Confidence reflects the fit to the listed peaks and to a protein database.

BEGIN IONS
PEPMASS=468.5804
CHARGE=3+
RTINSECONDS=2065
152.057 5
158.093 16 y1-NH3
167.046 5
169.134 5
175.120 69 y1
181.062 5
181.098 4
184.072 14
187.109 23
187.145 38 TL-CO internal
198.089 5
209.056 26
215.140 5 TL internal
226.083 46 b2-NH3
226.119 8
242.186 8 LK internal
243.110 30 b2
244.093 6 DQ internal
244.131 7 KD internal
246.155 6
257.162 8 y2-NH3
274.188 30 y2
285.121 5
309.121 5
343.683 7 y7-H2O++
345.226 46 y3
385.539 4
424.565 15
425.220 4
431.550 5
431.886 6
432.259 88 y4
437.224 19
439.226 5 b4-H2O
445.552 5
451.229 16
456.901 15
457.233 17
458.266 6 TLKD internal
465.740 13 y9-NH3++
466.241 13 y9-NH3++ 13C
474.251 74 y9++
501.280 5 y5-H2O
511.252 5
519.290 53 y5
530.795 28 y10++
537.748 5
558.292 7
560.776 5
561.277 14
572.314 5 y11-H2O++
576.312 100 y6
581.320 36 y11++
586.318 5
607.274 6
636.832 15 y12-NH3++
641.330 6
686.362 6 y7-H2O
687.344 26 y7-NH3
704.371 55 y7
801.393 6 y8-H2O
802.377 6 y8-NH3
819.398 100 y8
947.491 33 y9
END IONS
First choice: NQTLKDQGSSAVR
Conf.: 0.99
Theoretical neutral mass: 1402.7165 Da; Error: +2.1 ppm; Matched intensity: 78%; Taxon: Ruegeria pomeroyi; Stretches of unproven order: N1-Q2

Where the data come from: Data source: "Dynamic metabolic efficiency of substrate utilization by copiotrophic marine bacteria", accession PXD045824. Species listed for the study: Alteromonas macleodii and Ruegeria pomeroyi DSS-3. Enzyme used for proteolysis: trypsin. The peptides were measured on Orbitrap Fusion.